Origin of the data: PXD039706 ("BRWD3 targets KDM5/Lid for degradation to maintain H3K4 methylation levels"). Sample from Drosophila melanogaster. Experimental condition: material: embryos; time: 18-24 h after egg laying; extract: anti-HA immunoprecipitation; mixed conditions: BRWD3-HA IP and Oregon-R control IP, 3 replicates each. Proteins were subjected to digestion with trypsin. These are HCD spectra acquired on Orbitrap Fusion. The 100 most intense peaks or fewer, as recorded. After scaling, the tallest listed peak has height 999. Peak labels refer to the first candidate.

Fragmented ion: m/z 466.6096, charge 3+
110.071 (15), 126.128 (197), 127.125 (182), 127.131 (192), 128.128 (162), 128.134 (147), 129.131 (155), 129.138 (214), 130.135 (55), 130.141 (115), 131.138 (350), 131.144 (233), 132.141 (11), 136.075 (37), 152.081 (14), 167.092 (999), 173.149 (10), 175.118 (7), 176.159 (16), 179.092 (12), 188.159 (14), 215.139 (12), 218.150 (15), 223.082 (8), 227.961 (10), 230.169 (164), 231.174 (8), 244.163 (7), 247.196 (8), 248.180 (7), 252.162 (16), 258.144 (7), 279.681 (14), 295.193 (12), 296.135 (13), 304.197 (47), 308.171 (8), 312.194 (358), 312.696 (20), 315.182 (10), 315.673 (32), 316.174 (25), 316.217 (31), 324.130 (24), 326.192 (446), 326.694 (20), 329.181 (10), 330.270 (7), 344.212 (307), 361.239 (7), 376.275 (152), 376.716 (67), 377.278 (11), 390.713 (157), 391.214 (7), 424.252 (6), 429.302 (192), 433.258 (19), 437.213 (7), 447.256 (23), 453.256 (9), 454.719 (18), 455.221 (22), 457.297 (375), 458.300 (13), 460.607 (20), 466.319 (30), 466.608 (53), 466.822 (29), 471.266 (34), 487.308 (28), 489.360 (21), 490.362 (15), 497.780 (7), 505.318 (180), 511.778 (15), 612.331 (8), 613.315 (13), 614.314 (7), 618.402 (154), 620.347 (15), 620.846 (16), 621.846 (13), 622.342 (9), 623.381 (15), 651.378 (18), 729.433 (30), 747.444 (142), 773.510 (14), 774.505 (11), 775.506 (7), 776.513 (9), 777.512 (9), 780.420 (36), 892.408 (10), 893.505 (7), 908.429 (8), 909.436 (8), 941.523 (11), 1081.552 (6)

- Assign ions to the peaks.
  [(376.28, "y1 +K(+229.16)"), (505.32, "y2 +E"), (618.40, "y3 +I"), (747.44, "y4 +E"), (941.52, "y5 +H(+57.02)"), (471.27, "y5++"), (344.21, "b1 +(+229.16)-N"), (457.30, "b2 +I"), (651.38, "b3 +H(+57.02)"), (326.19, "b3++"), (780.42, "b4 +E"), (390.71, "b4++"), (893.51, "b5 +I"), (447.26, "b5++"), (511.78, "b6++ +E"), (487.31, "y2-H2O"), (729.43, "y4-H2O"), (316.22, "a1"), (429.30, "a2"), (623.38, "a3"), (460.61, "prec-H2O+++"), (466.61, "prec+++"), (296.14, "internal H(+57.02)E-CO"), (308.17, "internal IH(+57.02)"), (324.13, "internal H(+57.02)E"), (437.21, "internal IH(+57.02)E"), (110.07, "immonium H"), (230.17, "whole tag"), (126.13, "tag reporter"), (127.13, "tag reporter"), (127.13, "tag reporter"), (128.13, "tag reporter"), (128.13, "tag reporter"), (129.13, "tag reporter"), (129.14, "tag reporter"), (130.14, "tag reporter"), (130.14, "tag reporter"), (131.14, "tag reporter"), (131.14, "tag reporter"), (132.14, "tag reporter isotope"), (231.17, "whole tag isotope"), (326.69, "b3++ isotope"), (377.28, "y1 isotope"), (391.21, "b4++ isotope"), (458.30, "b2 isotope")]

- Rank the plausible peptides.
  (+229.16)-NIH(+57.02)EIEK(+229.16)
Certainty: very likely, 90%
Alternative assignments: none

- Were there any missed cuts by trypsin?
  No missed cleavages.